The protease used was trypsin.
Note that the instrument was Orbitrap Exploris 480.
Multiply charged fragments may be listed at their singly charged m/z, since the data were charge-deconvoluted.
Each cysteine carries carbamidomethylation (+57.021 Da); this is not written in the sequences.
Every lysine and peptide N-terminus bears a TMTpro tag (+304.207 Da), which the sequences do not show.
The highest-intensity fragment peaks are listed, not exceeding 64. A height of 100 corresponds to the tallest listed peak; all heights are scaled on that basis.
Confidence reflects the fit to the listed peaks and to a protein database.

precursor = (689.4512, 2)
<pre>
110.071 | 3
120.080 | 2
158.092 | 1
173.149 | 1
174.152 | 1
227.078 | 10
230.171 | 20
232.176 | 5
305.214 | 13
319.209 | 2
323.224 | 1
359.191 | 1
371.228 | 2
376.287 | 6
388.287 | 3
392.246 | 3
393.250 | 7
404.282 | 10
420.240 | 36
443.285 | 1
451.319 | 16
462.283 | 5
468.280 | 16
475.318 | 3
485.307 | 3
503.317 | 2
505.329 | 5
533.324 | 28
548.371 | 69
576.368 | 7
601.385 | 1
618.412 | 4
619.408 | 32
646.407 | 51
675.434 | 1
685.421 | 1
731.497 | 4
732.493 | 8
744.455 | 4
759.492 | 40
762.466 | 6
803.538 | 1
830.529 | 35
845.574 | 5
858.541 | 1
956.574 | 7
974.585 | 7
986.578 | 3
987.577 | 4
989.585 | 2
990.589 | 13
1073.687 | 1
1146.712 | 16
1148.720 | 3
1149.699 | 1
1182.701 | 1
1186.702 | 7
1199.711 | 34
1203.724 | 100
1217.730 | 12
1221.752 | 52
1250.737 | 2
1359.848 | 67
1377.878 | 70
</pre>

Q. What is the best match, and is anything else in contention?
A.
1) DILIAPK (very strong, 99%)

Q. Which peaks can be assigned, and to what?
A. tag ion at 305.214; a1 at 392.246; b1 at 420.240; y1 at 451.319; a2 at 505.329; b2 at 533.324; y2 at 548.371; a3 at 618.412; y3 at 619.408; b3 at 646.407; a4 at 731.497; y4 at 732.493; b4 at 759.492; b5 at 830.529; y5 at 845.574

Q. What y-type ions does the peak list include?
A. y1, y2, y3, y4 and y5.

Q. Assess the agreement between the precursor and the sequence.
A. Theoretical m/z 689.4517; mass error -0.7 ppm.

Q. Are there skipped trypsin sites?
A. No.

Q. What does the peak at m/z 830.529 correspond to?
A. It is b5 at m/z 830.529: the first 5 residues (DILIA), charge 1+.